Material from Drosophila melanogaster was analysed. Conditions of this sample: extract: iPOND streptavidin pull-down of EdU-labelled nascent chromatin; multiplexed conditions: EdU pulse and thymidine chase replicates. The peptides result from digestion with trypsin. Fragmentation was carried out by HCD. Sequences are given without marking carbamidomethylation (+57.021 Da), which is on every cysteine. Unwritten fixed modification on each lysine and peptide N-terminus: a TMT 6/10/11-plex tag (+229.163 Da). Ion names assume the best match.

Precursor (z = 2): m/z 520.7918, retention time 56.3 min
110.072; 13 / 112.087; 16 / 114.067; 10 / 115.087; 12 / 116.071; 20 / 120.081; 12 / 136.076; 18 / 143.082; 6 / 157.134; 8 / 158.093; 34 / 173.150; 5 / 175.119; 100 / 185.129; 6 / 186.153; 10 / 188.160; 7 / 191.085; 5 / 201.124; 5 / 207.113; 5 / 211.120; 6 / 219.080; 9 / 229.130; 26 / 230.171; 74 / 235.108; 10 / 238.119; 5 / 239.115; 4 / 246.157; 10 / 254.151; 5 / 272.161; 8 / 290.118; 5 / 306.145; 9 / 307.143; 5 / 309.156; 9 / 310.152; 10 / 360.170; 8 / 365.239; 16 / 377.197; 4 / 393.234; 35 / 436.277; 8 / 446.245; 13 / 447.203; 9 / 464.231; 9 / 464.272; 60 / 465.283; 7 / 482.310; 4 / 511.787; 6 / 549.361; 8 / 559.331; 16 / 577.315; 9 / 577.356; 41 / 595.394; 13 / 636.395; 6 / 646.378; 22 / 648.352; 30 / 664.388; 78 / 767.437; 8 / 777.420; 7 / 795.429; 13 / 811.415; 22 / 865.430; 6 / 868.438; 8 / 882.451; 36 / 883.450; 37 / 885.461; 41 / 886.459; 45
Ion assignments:
175.119,y1+ +R
246.157,y2+ +A
377.197,y3+ +M
464.231,y4+ +S
577.315,y5+ +I
648.352,y6+ +A
393.234,b1+ +Y
464.272,b2+ +A
577.356,b3+ +I
664.388,b4+ +S
795.429,b5+ +M
158.093,y1-NH3+
229.130,y2-NH3+
360.170,y3-NH3+
447.203,y4-NH3+
646.378,b4-H2O+
777.420,b5-H2O+
365.239,a1+
436.277,a2+
549.361,a3+
636.395,a4+
767.437,a5+
511.787,precursor-H2O++
157.134,int(AI-CO)
185.129,int(AI)
191.085,int(SM-CO)
201.124,int(IS)
219.080,int(SM)
254.151,int(AIS-H2O)
272.161,int(AIS)
290.118,int(SMA)
112.087,immonium R-NH3
136.076,immonium Y
230.171,cleaved tag
Top hit: YAISMAR
Confidence: 0.99
Modified residues: only the fixed ones | Calculated monoisotopic mass: 1039.5687 Da | Precursor mass error: +0.3 ppm | Explained intensity: 63% | Bond coverage: 6 of 6 | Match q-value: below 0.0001 | Measured neutral mass: 1039.569 Da